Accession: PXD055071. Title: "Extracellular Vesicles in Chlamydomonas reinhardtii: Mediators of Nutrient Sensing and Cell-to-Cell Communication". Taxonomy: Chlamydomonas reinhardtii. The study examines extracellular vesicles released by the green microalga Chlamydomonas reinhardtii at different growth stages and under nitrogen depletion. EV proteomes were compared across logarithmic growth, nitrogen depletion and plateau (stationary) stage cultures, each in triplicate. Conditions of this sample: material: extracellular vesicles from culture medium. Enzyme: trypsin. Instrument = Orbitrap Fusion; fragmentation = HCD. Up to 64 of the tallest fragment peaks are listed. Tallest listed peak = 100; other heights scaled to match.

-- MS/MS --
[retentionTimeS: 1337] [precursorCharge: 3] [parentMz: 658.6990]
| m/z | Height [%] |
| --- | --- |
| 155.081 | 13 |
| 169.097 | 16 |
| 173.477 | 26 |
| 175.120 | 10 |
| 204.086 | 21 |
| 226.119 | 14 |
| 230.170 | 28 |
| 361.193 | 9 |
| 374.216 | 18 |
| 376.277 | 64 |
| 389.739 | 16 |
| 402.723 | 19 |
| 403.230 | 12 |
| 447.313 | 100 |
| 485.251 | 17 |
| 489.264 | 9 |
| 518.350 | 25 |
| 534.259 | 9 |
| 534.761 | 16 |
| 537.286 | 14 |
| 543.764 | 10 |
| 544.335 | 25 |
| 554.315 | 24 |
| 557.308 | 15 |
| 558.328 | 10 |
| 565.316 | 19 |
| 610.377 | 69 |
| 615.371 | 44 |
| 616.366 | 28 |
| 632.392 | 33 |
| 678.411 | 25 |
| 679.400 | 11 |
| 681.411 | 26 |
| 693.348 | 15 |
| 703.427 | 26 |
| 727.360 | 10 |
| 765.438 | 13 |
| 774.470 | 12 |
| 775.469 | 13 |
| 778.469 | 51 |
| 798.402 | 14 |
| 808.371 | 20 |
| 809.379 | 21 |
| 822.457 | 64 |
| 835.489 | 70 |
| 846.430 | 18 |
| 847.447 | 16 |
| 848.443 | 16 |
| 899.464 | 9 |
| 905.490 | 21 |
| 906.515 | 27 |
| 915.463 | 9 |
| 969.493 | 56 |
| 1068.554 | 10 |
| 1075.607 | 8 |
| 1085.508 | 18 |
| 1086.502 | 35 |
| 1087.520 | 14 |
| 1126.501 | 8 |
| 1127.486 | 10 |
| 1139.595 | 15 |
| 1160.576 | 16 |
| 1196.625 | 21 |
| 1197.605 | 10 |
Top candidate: [+229.1629]-AYTISGM[+15.9949]VAGPAYAK[+229.1629] (confidence 99%)
Mods: a TMT 6/10/11-plex tag on the N-terminus, oxidation on M7 and a TMT 6/10/11-plex tag on K15
Elemental formula: C84[13C]8H146N18[15N]2O25S
Calculated monoisotopic mass: 1973.0698 Da
Precursor error: +2.7 ppm
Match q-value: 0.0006
Measured neutral mass: 1973.075 Da
Stretches of unproven order: A1-T3
Annotation: 447.313 y2+ | 835.489 y6+ | 610.377 y3+ | 376.277 y1+ | 822.457 b6+ | 969.493 b7+ | 778.469 y5+ | 230.170 cleaved tag | 906.515 y7+ | 681.411 y4+ | 678.411 b4+ | 1196.625 b10+ | 905.490 b7-CH4SO+ | 565.316 b3+ | 169.097 int(PA) | 389.739 y5++ | 1139.595 b9+ | 226.119 int(AGP) | 765.438 b5+ | 155.081 int(GP) | 1068.554 b8+ | 1075.607 b9-CH4SO+